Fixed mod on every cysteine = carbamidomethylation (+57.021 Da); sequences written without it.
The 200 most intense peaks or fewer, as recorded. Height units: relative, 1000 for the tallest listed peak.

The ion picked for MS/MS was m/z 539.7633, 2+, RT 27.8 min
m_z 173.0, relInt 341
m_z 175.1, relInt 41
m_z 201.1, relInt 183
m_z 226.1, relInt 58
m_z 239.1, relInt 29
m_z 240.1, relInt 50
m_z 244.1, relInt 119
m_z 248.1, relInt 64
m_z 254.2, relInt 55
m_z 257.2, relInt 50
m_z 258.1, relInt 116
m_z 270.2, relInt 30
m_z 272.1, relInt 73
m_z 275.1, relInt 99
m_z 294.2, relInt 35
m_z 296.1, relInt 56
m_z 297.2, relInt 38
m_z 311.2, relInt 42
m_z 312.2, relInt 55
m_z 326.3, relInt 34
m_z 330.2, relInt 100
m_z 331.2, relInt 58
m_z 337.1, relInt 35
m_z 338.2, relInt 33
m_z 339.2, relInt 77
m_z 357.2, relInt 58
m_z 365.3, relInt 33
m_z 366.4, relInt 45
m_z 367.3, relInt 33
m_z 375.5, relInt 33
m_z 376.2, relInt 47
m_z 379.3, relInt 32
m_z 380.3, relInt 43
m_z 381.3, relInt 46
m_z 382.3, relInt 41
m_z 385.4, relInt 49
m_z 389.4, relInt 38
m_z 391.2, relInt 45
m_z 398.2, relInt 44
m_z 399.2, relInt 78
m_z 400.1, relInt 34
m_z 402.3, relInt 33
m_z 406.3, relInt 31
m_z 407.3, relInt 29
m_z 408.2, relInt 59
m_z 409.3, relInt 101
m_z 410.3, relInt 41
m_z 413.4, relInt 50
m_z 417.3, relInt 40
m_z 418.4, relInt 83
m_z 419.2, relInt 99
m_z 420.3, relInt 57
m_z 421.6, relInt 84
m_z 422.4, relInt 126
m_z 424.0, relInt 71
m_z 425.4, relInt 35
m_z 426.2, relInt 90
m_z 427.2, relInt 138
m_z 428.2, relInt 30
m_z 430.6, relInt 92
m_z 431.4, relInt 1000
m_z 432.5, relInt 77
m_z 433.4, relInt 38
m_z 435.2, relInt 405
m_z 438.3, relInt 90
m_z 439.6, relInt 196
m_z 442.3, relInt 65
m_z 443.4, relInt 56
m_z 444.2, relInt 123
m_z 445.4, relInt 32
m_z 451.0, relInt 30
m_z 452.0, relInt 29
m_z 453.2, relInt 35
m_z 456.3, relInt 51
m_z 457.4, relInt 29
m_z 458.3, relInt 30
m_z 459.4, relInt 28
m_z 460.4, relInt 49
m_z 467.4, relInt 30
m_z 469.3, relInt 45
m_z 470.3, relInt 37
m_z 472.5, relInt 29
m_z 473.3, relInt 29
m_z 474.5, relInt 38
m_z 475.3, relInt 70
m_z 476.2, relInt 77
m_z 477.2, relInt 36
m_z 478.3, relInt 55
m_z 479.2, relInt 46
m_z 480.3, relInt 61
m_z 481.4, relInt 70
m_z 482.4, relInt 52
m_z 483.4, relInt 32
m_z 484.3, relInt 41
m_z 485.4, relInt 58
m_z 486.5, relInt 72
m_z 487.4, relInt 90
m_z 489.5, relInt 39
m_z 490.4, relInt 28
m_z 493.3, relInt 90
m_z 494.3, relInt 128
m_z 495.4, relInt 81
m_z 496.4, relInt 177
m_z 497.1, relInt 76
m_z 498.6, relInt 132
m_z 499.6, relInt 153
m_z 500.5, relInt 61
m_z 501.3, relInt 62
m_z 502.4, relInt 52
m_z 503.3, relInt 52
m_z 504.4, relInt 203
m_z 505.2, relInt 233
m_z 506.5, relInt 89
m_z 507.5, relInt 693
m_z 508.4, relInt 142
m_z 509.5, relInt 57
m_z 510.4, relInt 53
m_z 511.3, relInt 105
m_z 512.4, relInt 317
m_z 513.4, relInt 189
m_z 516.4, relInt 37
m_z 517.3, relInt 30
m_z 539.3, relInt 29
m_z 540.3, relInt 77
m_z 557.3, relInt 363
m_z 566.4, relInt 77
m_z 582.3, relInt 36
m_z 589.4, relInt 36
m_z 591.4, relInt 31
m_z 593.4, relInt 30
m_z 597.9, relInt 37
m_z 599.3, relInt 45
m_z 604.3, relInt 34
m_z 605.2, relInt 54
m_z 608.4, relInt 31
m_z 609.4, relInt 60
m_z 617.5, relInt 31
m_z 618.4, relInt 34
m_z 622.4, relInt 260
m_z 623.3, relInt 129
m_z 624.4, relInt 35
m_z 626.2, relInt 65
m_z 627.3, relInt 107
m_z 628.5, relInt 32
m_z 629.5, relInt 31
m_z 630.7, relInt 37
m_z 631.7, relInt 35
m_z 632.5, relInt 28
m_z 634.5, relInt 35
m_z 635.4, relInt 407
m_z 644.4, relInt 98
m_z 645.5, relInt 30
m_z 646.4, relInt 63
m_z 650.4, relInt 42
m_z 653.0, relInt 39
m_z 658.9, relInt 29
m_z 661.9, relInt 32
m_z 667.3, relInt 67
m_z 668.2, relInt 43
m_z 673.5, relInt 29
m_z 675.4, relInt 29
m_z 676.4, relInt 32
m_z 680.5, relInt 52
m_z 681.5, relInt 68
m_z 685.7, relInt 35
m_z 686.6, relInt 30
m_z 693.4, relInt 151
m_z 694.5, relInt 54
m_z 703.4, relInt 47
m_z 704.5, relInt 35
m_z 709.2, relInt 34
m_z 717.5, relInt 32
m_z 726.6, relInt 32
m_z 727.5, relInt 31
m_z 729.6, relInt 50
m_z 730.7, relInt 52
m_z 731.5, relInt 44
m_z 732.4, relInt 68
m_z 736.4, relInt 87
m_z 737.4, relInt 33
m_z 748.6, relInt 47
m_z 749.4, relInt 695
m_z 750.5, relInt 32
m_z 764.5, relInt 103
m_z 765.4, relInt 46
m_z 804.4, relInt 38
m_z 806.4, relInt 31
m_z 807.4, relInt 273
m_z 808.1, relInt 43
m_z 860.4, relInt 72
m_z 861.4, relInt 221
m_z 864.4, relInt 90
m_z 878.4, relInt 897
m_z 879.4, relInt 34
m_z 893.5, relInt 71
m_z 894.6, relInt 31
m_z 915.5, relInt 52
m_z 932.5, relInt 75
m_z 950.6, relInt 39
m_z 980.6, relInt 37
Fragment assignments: 173.0 (a2) | 201.1 (b2) | 275.1 (y2) | 312.2 (b3-H2O) | 330.2 (b3) | 426.2 (b4-H2O) | 427.2 (b4-NH3) | 428.2 (b4-NH3 isotope) | 435.2 (y3) | 444.2 (b4) | 496.4 (y8^2+) | 505.2 (y4-NH3) | 557.3 (b5) | 627.3 (b6-NH3) | 628.5 (b6-NH3 isotope) | 635.4 (y5) | 644.4 (b6) | 645.5 (b6 isotope) | 749.4 (y6) | 750.5 (y6 isotope) | 804.4 (b7) | 861.4 (y7-NH3) | 878.4 (y7) | 879.4 (y7 isotope) | 915.5 (b8-NH3)
Interpretation: SLENISCQK (0.99)
Mass error: -0.4 ppm | Cleavages seen: 7 of 8 | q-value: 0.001 | Neutral mass: 1077.512 Da

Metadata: For digestion, trypsin was used. The fragment scans are low resolution (about ±0.5 m/z).